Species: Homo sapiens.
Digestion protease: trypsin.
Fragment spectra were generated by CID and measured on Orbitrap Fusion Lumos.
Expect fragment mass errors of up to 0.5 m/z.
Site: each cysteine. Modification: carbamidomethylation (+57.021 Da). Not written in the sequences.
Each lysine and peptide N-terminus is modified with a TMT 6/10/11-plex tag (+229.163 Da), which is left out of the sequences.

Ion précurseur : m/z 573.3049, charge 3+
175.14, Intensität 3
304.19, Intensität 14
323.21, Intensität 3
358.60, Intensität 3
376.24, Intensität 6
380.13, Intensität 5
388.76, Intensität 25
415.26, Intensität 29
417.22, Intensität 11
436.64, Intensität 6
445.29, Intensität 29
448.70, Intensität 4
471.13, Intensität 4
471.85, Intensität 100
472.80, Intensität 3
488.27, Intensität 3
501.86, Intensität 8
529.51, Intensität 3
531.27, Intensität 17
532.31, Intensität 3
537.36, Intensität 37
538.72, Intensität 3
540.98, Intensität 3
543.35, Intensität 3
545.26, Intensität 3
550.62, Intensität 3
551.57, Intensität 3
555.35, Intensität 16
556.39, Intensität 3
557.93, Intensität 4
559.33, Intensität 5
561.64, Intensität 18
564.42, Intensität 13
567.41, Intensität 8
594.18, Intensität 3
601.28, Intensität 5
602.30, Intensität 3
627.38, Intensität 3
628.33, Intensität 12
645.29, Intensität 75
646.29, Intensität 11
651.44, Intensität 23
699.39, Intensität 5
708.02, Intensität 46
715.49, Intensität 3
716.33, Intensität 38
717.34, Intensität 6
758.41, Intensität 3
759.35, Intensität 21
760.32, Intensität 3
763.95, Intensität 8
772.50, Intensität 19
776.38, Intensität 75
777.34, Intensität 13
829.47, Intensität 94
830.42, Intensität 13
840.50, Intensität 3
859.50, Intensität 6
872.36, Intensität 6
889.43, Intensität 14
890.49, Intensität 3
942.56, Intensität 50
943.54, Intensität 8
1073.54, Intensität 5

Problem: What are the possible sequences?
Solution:
1) EEIDILMNNIER: very high

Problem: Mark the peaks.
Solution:
y1: 175.14
y2: 304.19
y3: 417.22
y4: 531.27
y5: 645.29
y5(2+): 323.21
y6: 776.38
y6(2+): 388.76
y7: 889.43
y7(2+): 445.29
y8(2+): 501.86
y9(2+): 559.33
b2: 488.27
b3: 601.28
b4: 716.33
b5: 829.47
b5(2+): 415.26
b6: 942.56
b6(2+): 471.85
b7: 1073.54
b7(2+): 537.36
b9(2+): 651.44
b10(2+): 708.02
b11(2+): 772.50
y5-H2O: 627.38
y5-NH3: 628.33
y6-NH3: 759.35
y7-NH3: 872.36
y4 M+1: 532.31
y5 M+1: 646.29
b4 M+1: 717.34
y6-NH3 M+1: 760.32
y6 M+1: 777.34
b5 M+1: 830.42
y7 M+1: 890.49
b6 M+1: 943.54

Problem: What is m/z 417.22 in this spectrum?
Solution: That's y3 at m/z 417.22, in other words the last 3 residues (IER), charge 1+.

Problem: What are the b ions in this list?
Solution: b2, b3, b4, b5, b6, b7, b9, b10 and b11.